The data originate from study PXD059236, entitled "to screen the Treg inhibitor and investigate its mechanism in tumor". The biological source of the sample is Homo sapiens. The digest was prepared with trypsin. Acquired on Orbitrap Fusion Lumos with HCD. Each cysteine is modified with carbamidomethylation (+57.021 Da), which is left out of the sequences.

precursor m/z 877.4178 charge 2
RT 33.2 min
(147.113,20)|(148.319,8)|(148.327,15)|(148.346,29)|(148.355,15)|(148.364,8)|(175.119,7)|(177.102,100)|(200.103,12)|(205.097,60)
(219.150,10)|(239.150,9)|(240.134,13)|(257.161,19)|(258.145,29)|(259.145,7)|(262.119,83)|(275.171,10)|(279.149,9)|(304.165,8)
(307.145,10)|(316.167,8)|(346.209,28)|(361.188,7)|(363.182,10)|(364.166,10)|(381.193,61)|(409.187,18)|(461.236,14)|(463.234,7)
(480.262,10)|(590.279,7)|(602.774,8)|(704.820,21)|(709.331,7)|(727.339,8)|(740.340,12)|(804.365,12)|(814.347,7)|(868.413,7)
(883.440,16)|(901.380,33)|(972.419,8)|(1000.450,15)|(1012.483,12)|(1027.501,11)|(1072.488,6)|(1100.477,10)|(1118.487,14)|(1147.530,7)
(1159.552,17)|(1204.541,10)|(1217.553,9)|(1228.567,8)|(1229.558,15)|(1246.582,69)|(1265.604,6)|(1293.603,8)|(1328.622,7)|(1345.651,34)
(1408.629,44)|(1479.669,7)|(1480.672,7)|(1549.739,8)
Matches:
1. GFGFVSFERHEDAQK	99%
Calculated mass: 1752.8220 Da; Error: -0.5 ppm; Share of listed intensity explained: 72%; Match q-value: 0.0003; Residues the ladder does not order: G1-F2
Matched peaks:
| m/z | ion |
|---|---|
| 147.113 | y1 |
| 177.102 | a2 |
| 200.103 | internal-AQ |
| 205.097 | b2 |
| 257.161 | y2-H2O |
| 258.145 | y2-NH3 |
| 262.119 | b3 |
| 275.171 | y2 |
| 304.165 | internal-GFV |
| 346.209 | y3 |
| 381.193 | a4 |
| 409.187 | b4 |
| 461.236 | y4 |
| 590.279 | y5 |
| 704.820 | b12^2 |
| 709.331 | y6-H2O |
| 727.339 | y6 |
| 740.340 | b13^2 |
| 804.365 | b14^2 |
| 868.413 | precursor-H2O^2 |
| 883.440 | y7 |
| 1012.483 | y8 |
| 1027.501 | b9 |
| 1147.530 | b10-NH3 |
| 1159.552 | y9 |
| 1228.567 | y10-H2O |
| 1229.558 | y10-NH3 |
| 1246.582 | y10 |
| 1265.604 | a11 |
| 1293.603 | b11 |
| 1328.622 | y11-NH3 |
| 1345.651 | y11 |
| 1408.629 | b12 |
| 1479.669 | b13 |
| 1480.672 | b13+i |
| 1549.739 | y13 |